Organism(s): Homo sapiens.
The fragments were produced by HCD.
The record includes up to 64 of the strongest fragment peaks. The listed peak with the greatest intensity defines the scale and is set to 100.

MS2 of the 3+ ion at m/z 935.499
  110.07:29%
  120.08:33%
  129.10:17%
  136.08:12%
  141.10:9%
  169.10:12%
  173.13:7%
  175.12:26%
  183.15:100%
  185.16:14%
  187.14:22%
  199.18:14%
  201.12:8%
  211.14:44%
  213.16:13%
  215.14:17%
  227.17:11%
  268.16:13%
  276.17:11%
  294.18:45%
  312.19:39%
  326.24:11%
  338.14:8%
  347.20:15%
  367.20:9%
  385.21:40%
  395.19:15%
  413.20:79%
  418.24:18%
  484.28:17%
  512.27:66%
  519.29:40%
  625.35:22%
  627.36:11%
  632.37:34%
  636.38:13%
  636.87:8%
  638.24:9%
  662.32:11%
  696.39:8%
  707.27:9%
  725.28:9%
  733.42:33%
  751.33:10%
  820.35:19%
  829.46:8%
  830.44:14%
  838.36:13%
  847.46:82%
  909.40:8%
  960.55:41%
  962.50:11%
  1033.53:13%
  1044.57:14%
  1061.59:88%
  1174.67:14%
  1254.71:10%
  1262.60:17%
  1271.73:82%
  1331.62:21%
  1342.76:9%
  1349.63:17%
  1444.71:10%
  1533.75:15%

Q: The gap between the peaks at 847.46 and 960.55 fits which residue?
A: The step is 113.09; leucine or isoleucine (L/I) has residue mass 113.08 and matches it.

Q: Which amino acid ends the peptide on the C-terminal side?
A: That is arginine (R).

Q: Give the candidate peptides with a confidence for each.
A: (-17.03)-QSTLVIAEHANDSLAPITLNTITAATR
Match confidence: 0.99
Alternatives: none found

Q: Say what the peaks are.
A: 175.12 is y(1) +R | 276.17 is y(2) +T | 347.20 is y(3) +A | 418.24 is y(4) +A | 519.29 is y(5) +T | 632.37 is y(6) +I | 733.42 is y(7) +T | 847.46 is y(8) +N | 960.55 is y(9) +L | 1061.59 is y(10) +T | 1174.67 is y(11) +I | 1271.73 is y(12) +P | 1342.76 is y(13) +A | 829.46 is y(16)++ +DSL | 413.20 is b(4) | 512.27 is b(5) +V | 625.35 is b(6) +I | 696.39 is b(7) +A | 962.50 is b(9) +EH | 1033.53 is b(10) +A | 1262.60 is b(12) +ND | 1349.63 is b(13) +S | 1533.75 is b(15) +LA | 830.44 is y(8)-NH3 | 1044.57 is y(10)-NH3 | 1254.71 is y(12)-NH3 | 627.36 is y(12)-H2O++ | 395.19 is b(4)-H2O | 1331.62 is b(13)-H2O | 1444.71 is b(14)-H2O | 385.21 is a(4) | 484.28 is a(5) | 141.10 is int. AP-CO | 169.10 is int. AP | 173.13 is int. SL-CO | 183.15 is int. PI-CO | 185.16 is int. LV-CO | 187.14 is int. TL-CO | 201.12 is int. SL | 211.14 is int. PI | 213.16 is int. LV | 215.14 is int. TL | 294.18 is int. PIT-H2O | 312.19 is int. PIT | 326.24 is int. LVI | 338.14 is int. AEH | 110.07 is imm. H